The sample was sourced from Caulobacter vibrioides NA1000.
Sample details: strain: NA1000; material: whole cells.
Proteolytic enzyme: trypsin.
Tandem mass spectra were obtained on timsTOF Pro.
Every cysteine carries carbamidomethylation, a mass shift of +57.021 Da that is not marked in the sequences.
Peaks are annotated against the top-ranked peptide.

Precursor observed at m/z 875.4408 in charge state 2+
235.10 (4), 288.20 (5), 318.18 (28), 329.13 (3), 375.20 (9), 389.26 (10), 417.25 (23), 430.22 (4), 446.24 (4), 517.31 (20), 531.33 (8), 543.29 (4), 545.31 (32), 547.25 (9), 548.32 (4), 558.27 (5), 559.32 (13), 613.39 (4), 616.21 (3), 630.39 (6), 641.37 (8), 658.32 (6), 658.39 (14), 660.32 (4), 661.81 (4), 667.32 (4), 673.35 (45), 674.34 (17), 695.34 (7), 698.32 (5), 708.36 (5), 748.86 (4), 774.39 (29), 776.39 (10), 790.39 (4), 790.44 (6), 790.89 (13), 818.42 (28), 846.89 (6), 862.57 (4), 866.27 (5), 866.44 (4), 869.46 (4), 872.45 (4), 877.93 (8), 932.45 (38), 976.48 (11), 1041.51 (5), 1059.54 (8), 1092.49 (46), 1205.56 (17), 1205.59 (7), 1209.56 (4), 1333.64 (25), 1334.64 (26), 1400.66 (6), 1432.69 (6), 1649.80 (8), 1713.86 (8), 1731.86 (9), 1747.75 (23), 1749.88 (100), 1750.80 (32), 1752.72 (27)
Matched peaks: {"y2": 288.20, "y5": 673.35, "y6": 774.39, "y8": 932.45, "y9": 1092.49, "y10": 1205.59, "y11": 1333.64, "y11^2+": 667.32, "y12": 1432.69, "y13^2+": 790.39, "b3": 318.18, "b4": 417.25, "b5": 545.31, "b6": 658.39, "b7": 818.42, "b9": 976.48, "b12": 1334.64, "y11-18^2+": 658.32, "b6-17": 641.37, "b10-18": 1059.54, "a4": 389.26, "a5": 517.31, "a6": 630.39, "p-18^2+": 866.44, "p": 1749.88, "internal FVQ": 375.20, "internal AFVQ": 446.24}
Shortlist:
1. VAFVQLCGTTPCQLR - firm
Chemical formula: C75H124N22O22S2
Monoisotopic mass: 1748.8702 Da
Precursor mass error: -1.8 ppm
Backbone bonds with an ion: 10 of 14
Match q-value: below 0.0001
Organism: Caulobacter vibrioides
Residues the ladder does not order: V1-A2, G8-T9, P11-C12, L14-R15